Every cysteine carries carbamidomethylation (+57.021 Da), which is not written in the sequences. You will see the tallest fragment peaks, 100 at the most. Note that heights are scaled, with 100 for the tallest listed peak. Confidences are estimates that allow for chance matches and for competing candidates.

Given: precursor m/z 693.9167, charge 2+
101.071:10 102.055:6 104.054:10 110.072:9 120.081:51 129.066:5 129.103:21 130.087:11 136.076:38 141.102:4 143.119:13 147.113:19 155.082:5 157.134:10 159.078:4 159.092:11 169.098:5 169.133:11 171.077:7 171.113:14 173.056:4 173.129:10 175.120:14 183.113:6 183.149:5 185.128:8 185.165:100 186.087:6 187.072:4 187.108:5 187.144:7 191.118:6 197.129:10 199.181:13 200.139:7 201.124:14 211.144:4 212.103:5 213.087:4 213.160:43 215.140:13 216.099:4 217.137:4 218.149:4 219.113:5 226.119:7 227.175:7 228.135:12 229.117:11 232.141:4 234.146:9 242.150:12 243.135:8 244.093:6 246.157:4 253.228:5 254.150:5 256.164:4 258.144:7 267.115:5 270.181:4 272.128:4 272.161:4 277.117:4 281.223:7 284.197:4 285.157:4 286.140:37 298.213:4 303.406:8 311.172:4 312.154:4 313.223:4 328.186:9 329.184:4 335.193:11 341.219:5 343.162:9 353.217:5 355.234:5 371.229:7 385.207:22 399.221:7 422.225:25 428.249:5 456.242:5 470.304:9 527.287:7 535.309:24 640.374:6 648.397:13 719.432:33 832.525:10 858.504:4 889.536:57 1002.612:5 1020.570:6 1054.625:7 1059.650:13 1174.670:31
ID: VIN(+0.98)GLGIAIISTSK, almost certain, 99%
PTMs: deamidation on N3 | Formula: C62H111N15O20 | Bonds covered: 11 of 13 | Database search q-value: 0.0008 | Precursor neutral mass: 1385.819 Da
Peaks accounted for: a2+ 185.17; y9+ 889.54; b2+ 213.16; internal-IN(+0.98)G 286.14; y7+ 719.43; y12+ 1174.67; y4+ 422.23; y5+ 535.31; b4+ 385.21; y1-H2O+ 129.10; y1+ 147.11; y11+ 1059.65; y6+ 648.40; internal-GIA 242.15; internal-GLG 228.14; y1-NH3+ 130.09; y3+ 335.19; internal-N(+0.98)GLG 343.16; y2+ 234.15; b3+ 328.19; internal-IN(+0.98)GL 399.22; y10+ 1002.61; internal-LGIA 355.23; internal-GLGI 341.22; internal-LGI 284.20; internal-IAI 298.21

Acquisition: The peptides result from digestion with trypsin. The experiment used HCD for fragmentation.